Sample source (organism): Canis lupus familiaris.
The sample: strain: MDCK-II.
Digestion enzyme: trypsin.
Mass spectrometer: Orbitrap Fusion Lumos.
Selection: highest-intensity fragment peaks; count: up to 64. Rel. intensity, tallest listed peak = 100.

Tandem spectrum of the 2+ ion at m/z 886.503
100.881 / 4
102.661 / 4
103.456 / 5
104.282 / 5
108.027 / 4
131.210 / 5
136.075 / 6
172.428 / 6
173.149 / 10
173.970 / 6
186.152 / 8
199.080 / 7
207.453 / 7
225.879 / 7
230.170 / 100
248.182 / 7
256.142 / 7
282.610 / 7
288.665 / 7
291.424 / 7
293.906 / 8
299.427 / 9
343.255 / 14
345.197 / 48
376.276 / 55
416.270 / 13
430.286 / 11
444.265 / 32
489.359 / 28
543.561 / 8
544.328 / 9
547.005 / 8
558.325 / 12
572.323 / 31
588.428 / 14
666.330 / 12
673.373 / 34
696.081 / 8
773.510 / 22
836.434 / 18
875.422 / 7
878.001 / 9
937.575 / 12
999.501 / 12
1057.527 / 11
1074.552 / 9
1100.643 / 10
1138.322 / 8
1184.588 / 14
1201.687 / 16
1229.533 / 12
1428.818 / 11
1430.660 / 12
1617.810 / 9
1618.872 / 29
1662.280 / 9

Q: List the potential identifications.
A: [TMT6plex]-DVQTYYGQVLK[TMT6plex] [high]

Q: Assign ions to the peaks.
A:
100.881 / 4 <?>
102.661 / 4 <?>
103.456 / 5 <?>
104.282 / 5 <?>
108.027 / 4 <?>
131.210 / 5 <?>
136.075 / 6 <Y immonium>
172.428 / 6 <?>
173.149 / 10 <?>
173.970 / 6 <?>
186.152 / 8 <?>
199.080 / 7 <?>
207.453 / 7 <?>
225.879 / 7 <?>
230.170 / 100 <cleaved tag>
248.182 / 7 <?>
256.142 / 7 <?>
282.610 / 7 <?>
288.665 / 7 <?>
291.424 / 7 <?>
293.906 / 8 <?>
299.427 / 9 <?>
343.255 / 14 <?>
345.197 / 48 <b1>
376.276 / 55 <y1>
416.270 / 13 <a2>
430.286 / 11 <?>
444.265 / 32 <b2>
489.359 / 28 <y2>
543.561 / 8 <?>
544.328 / 9 <a3>
547.005 / 8 <?>
558.325 / 12 <?>
572.323 / 31 <b3>
588.428 / 14 <y3>
666.330 / 12 <?>
673.373 / 34 <b4>
696.081 / 8 <?>
773.510 / 22 <y5>
836.434 / 18 <b5>
875.422 / 7 <?>
878.001 / 9 <?>
937.575 / 12 <?>
999.501 / 12 <b6>
1057.527 / 11 <?>
1074.552 / 9 <?>
1100.643 / 10 <?>
1138.322 / 8 <?>
1184.588 / 14 <b8>
1201.687 / 16 <?>
1229.533 / 12 <?>
1428.818 / 11 <?>
1430.660 / 12 <?>
1617.810 / 9 <?>
1618.872 / 29 <?>
1662.280 / 9 <?>

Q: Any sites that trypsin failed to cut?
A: No, none.

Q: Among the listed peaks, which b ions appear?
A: b1, b2, b3, b4, b5, b6 and b8.